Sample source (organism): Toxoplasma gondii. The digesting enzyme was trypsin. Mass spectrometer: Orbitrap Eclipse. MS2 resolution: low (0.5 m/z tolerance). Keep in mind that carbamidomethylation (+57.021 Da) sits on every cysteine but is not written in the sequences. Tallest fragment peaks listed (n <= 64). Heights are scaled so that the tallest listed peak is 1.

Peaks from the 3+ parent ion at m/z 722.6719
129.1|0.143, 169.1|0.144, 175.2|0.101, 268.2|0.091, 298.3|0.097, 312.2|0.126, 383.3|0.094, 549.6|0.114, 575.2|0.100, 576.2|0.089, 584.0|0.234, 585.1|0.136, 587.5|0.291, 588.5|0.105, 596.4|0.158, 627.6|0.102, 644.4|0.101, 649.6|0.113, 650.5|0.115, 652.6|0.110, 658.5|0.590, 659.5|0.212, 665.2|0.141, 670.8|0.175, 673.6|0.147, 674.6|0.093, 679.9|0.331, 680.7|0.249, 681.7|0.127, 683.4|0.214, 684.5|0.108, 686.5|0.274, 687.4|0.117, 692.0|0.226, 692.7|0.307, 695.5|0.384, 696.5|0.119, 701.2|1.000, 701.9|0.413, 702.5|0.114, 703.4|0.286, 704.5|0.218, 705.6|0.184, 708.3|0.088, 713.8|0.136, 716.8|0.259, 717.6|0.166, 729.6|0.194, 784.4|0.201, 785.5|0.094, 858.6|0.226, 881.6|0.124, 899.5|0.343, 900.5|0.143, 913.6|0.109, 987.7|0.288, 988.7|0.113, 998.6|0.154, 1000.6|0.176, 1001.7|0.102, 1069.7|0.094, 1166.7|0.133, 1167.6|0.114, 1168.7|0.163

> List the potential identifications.
KDTTEQPLSPAVDTSSSSCR
ID confidence: 99%

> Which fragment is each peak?
ion	m/z
y1	175.2
b10++	549.6
y11++	584.0
y5	596.4
y12++	627.6
y6	683.4
y6 13C	684.5
b13++	692.0
b6	703.4
prec-H2O+++	716.8
y7	784.4
y7 13C	785.5
y8	899.5
y8 13C	900.5
b8	913.6
b19-H2O++	987.7
y9	998.6
b9	1000.6
b9 13C	1001.7
y10 or a10	1069.7
y11	1166.7
y11 13C	1167.6
b11	1168.7

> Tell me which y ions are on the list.
y1, y5, y6, y7, y8, y9, y11 and y12.

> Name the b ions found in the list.
b6, b8, b9, b10, b11 and b13.

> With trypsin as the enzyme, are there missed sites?
1 left uncut: after K1.